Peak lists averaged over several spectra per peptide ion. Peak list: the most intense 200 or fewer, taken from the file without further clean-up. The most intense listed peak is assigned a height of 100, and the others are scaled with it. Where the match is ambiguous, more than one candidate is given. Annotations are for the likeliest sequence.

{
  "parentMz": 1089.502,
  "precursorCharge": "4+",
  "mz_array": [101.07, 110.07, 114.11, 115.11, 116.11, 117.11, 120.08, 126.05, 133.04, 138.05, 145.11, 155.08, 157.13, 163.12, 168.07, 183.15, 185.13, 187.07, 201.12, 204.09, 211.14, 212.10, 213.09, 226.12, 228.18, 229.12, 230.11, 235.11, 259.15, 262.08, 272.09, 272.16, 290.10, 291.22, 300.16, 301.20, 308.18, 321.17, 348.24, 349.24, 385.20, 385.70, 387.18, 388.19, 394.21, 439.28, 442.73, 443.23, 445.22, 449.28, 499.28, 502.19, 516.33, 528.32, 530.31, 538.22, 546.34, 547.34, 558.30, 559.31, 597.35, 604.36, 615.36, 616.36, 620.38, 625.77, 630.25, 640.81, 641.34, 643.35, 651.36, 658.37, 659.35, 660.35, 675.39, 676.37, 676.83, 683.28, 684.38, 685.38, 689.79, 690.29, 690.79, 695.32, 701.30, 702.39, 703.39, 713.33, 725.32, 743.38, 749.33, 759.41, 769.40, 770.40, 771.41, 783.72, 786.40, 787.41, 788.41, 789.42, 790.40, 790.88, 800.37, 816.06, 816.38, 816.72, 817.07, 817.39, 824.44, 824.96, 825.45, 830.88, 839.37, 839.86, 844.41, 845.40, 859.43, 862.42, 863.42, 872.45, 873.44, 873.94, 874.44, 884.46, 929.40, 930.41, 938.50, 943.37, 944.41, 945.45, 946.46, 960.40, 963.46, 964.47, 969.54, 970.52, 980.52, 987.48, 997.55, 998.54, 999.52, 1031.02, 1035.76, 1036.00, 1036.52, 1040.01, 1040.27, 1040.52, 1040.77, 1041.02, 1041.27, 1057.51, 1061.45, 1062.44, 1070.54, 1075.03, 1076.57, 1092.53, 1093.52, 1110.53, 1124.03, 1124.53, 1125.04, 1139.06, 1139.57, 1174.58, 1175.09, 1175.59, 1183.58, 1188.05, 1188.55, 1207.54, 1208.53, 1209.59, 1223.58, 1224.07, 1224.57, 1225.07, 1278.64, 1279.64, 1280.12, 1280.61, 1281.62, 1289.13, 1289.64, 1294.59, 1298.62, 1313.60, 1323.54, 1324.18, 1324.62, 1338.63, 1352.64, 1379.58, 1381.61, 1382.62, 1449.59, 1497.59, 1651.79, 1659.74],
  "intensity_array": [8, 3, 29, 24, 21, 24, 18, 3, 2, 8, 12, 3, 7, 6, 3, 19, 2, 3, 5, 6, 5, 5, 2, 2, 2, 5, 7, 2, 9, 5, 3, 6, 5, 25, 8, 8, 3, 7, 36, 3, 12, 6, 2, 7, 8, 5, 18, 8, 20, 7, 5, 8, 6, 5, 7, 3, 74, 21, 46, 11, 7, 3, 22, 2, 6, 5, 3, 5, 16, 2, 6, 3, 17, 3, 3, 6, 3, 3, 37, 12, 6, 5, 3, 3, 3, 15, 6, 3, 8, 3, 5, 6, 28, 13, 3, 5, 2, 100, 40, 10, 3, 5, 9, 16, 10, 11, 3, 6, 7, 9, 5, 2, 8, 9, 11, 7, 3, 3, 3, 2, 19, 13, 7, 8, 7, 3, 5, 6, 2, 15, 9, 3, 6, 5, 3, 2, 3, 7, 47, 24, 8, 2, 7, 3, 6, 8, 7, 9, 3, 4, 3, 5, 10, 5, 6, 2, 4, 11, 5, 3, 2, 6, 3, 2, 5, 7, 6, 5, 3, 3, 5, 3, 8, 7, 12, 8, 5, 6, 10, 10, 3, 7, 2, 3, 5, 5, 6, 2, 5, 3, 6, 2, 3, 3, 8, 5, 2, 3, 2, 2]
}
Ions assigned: 291.22 y1 | 348.24 y2 | 449.28 y3 | 546.34 y4 | 713.33 y5 | 800.37 y6 | 960.40 y7 | 1061.45 y8 | 1208.53 y9 | 1323.54 y10 | 1497.59 y12 | 259.15 b1 | 388.19 b2 | 445.22 b3 | 558.30 b4 | 659.35 b5 | 787.41 b6 | 884.46 b7 | 997.55 b8 | 873.44 b13^2 | 987.48 b15^2 | 1124.03 b18^2 | 1188.05 b19^2 | 1223.58 b20^2 | 1280.12 b21^2 | 528.32 y4-18 | 615.36 y5-98 | 695.32 y5-18 | 308.18 y5-98^2 | 702.39 y6-98 | 862.42 y7-98 | 943.37 y7-17 | 963.46 y8-98 | 1110.53 y9-98 | 641.34 b5-18 | 769.40 b6-18 | 980.52 b8-17 | 1278.64 b11-98 | 824.44 b13-98^2 | 938.50 b15-98^2 | 1057.51 b17-18^2 | 1075.03 b18-98^2 | 1139.06 b19-98^2 | 1174.58 b20-98^2 | 1324.18 b23-98^2 | 530.31 a4 | 759.41 a6 | 969.54 a8 | 157.13 internal-AI-28 | 183.15 internal-PL-28 | 185.13 internal-AI | 187.07 internal-EG | 201.12 internal-LS | 211.14 internal-PL | 212.10 internal-TQ-18 | 213.09 internal-PD | 226.12 internal-QP | 229.12 internal-ID | 230.11 internal-TQ | 262.08 internal-TC[Carbamidomethyl] | 272.09 internal-SSD-18 | 272.16 internal-GIT | 290.10 internal-SSD | 300.16 internal-EGI | 387.18 internal-DALS | 502.19 internal-PMGTD | 630.25 internal-PMGTDQ | 749.33 internal-PDS[Phospho]PK[iTRAQ4plex] | 101.07 immonium Q | 120.08 immonium F | 133.04 immonium C(cam) | 145.11 intact tag | 114.11 reporter ion | 115.11 reporter ion | 116.11 reporter ion | 117.11 reporter ion | 349.24 y2 isotope | 547.34 y4 isotope | 559.31 b4 isotope | 616.36 y5-98 isotope | 660.35 b5 isotope | 703.39 y6-98 isotope | 770.40 b6-18 isotope | 771.41 b6-18 2nd isotope | 788.41 b6 isotope | 789.42 b6 2nd isotope | 863.42 y7-98 isotope | 873.94 b13^2 isotope | 874.44 b13^2 2nd isotope | 964.47 y8-98 isotope | 998.54 b8 isotope | 1062.44 y8 isotope | 1124.53 b18^2 isotope | 1125.04 b18^2 2nd isotope | 1139.57 b19-98^2 isotope | 1175.09 b20-98^2 isotope | 1175.59 b20-98^2 2nd isotope | 1188.55 b19^2 isotope | 1224.07 b20^2 isotope | 1224.57 b20^2 2nd isotope | 1225.07 b20^2 3rd isotope | 1279.64 b11-98 isotope | 1280.61 b21^2 isotope
Match: [iTRAQ4plex]-NEGITQPLPDS[Phospho]PK[iTRAQ4plex]PMGTDQAIDALSSDFTC[Carbamidomethyl]SS[Phospho]PTGK[iTRAQ4plex]
Conf.: fairly high, 95%
Lower-ranked matches: [iTRAQ4plex]-NEGITQPLPDS[Phospho]PK[iTRAQ4plex]PMGTDQAIDALSSDFTC[Carbamidomethyl]S[Phospho]SPTGK[iTRAQ4plex] (very low, 5%)
Positional isomers that this scan does not fully resolve.
Modified residues: an iTRAQ 4-plex tag on the N-terminus, phosphorylation on S11, an iTRAQ 4-plex tag on K13, carbamidomethylation on C30, phosphorylation on S32 and an iTRAQ 4-plex tag on K36; Elemental formula: C170[13C]9H290N45[15N]3O69P2S2; Monoisotopic mass: 4353.9789 Da; Protein match: Calpastatin (Cast, P51125); Position in protein: 293-328; Order not shown by the fragments: P9-K13, P14-M15, G16-D18, D22-L24

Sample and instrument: The sample derives from Mus musculus. Precursor fragmentation: HCD.